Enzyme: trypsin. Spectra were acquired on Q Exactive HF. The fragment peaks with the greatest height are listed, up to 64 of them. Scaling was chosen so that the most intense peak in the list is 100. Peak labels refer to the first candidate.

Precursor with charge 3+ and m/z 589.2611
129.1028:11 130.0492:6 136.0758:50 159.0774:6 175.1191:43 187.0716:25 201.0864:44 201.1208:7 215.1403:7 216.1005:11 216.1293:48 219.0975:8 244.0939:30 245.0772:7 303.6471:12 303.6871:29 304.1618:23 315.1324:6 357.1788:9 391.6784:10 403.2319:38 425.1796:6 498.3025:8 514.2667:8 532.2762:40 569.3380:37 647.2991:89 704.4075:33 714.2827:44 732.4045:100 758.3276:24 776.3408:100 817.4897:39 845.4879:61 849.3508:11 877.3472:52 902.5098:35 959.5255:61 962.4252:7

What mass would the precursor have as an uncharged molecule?
1764.761 Da, which is the difference m/z − 1.00728 multiplied by 3.

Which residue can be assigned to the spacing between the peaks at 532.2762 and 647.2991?
Peak-to-peak difference 115.0229; matches aspartate (D), residue mass 115.0269.

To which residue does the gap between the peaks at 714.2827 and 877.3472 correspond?
Measured gap 163.0645 versus residue mass 163.0633: a match to tyrosine (Y).

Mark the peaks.
Y immonium 136.0758 | AD-CO internal 159.0774 | y1+ 175.1191 | AD internal 187.0716 | NE internal 244.0939 | ED internal 245.0772 | y2+ 304.1618 | y3+ 403.2319 | y4-H2O+ 514.2667 | y4+ 532.2762 | y5+ 647.2991 | b6+ 714.2827 | y6-H2O+ 758.3276 | y6+ 776.3408 | a7+ 849.3508 | b7+ 877.3472

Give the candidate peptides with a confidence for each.
FNEHADYLEDEVER (very strong)

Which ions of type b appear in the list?
b6 and b7.

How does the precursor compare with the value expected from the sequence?
A theoretical m/z of 589.2603 puts the error at +1.3 ppm.